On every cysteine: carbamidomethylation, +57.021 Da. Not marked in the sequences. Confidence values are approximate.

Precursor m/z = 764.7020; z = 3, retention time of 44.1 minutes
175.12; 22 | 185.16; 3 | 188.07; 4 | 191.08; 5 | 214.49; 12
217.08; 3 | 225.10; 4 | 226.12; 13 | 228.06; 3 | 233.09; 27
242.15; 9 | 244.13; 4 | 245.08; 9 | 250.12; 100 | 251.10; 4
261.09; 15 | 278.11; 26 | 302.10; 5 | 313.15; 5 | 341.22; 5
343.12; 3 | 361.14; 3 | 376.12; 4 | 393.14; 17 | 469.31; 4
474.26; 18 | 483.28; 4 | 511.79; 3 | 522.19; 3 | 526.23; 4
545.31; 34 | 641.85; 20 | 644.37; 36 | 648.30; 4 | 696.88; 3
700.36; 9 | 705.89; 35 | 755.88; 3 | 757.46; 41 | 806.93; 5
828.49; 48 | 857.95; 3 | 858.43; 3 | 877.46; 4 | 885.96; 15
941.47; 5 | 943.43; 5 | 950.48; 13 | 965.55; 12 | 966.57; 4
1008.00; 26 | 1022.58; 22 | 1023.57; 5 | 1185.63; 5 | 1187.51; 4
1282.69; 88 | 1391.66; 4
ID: NYDEGTSDKPYGHALVAGIER
Est. probability: 99%
Calculated monoisotopic mass: 2291.0818 Da; Precursor mass error: +1.0 ppm; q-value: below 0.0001; Source protein: 60S ribosomal protein L27 (DPMN_064641, A0A9D4CDY1); Protein's organism: Dreissena polymorpha; Precursor neutral mass: 2291.084 Da; Order not fixed by the main ion series: N1-Y2, G5-T6, S7-D8, G18-E20
Ion assignments: 175.12 y1 | 474.26 y4 | 545.31 y5 | 644.37 y6 | 757.46 y7 | 828.49 y8 | 965.55 y9 | 483.28 y9 2+ | 1022.58 y10 | 511.79 y10 2+ | 1185.63 y11 | 1282.69 y12 | 641.85 y12 2+ | 705.89 y13 2+ | 806.93 y15 2+ | 885.96 y17 2+ | 950.48 y18 2+ | 1008.00 y19 2+ | 278.11 b2 | 393.14 b3 | 522.19 b4 | 696.88 y13-H2O 2+ | 877.46 y17-NH3 2+ | 941.47 y18-H2O 2+ | 261.09 b2-NH3 | 376.12 b3-NH3 | 250.12 a2 | 217.08 internal DE-CO | 242.15 internal AGI | 244.13 internal DK | 245.08 internal DE | 341.22 internal LVAG | 361.14 internal GTSD

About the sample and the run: The sample material stems from Dreissena polymorpha. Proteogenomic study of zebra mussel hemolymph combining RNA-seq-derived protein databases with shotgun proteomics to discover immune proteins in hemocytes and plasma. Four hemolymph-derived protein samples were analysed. The peptides come from proteins digested with trypsin. Instrument of acquisition: Q Exactive.